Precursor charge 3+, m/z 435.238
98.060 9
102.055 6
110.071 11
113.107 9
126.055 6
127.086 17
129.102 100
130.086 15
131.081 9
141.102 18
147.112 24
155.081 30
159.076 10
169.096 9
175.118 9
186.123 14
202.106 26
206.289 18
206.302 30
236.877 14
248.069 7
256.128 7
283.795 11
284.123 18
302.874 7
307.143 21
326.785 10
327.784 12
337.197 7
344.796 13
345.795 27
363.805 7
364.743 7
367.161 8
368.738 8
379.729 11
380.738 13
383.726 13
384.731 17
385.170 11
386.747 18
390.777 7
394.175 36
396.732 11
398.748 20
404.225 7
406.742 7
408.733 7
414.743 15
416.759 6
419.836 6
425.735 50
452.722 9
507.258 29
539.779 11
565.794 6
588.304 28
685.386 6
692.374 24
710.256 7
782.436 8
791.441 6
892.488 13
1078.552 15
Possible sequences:
- KPGETVK(+57.02)ISC(+57.02)K	90%
Mods: carbamidomethylation on K7 and carbamidomethylation on C10; Bond coverage: 9 of 10; Neutral mass: 1302.692 Da; Order not shown by the fragments: G3-E4
Annotation:
129.10  y1-H2O
394.18  y3
507.26  y4
588.30  y10(2+)
692.37  y5
147.11  y1
307.14  y2
284.12  int(PGE)
130.09  y1-NH3
1078.55  y9
892.49  y7
539.78  y9(2+)
385.17  int(PGET)
791.44  y6
102.06  immonium E

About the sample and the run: Sample organism: Mus musculus. Experimental condition: genotype: wild type; treatment: IgG control pull-down. The peptides result from digestion with trypsin. Fragmentation by HCD; spectra measured on Q Exactive.